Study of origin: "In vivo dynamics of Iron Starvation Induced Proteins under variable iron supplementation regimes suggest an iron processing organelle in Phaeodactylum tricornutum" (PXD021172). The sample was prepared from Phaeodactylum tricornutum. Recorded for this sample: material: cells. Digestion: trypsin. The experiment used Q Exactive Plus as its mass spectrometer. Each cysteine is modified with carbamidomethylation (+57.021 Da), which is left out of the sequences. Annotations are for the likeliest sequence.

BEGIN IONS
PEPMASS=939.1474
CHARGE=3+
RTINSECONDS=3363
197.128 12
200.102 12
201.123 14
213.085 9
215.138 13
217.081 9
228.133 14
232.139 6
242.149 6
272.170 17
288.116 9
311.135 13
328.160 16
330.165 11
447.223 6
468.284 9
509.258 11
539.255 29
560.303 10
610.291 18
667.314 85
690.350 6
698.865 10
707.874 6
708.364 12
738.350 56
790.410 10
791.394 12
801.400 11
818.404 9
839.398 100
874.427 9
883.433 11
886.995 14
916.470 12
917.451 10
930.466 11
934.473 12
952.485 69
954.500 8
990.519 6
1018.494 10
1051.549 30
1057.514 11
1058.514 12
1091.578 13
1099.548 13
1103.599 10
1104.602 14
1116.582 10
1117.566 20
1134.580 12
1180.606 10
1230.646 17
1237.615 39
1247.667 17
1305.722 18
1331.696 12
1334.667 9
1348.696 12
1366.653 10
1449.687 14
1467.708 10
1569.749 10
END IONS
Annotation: 232.139 = y2 +GR | 539.255 = y5 +GSY | 610.291 = y6 +A | 667.314 = y7 +G | 738.350 = y8 +A | 839.398 = y9 +T | 952.485 = y10 +L | 1051.549 = y11 +V | 1237.615 = y13 +GE | 1366.653 = y14 +E | 1467.708 = y15 +T | 200.102 = b2 +QA | 328.160 = b3 +Q | 934.473 = b9 | 1134.580 = b11 +TV | 1247.667 = b12 +L | 1449.687 = y15-H2O | 311.135 = b3-NH3 | 916.470 = b9-H2O | 917.451 = b9-NH3 | 1018.494 = b10-NH3 | 509.258 = b10-H2O++ | 1116.582 = b11-H2O | 1117.566 = b11-NH3 | 1230.646 = b12-NH3 | 1331.696 = b13-NH3 | 874.427 = b17-NH3++ | 197.128 = internal-LT-H2O | 201.123 = internal-TV | 215.138 = internal-LT | 228.133 = internal-QV | 288.116 = internal-TEG
Shortlist:
1. QAQVGEAHLTVLTTEGEVLTAGAGSYGR, 0.99
Chemical formula: C120H195N35O43
Error: +2.0 ppm
Explained intensity: 68%
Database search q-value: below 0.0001
From protein: RCC1-like domain-containing protein (PTTT1_LOCUS22783, A0A8J9T5N1)
Protein positions: 168-195
Protein's organism: Phaeodactylum tricornutum
Neutral mass: 2814.420 Da
Order not shown by the fragments: Q1-A2, V4-L9, T10-V11, G16-E17, G24-Y26, G27-R28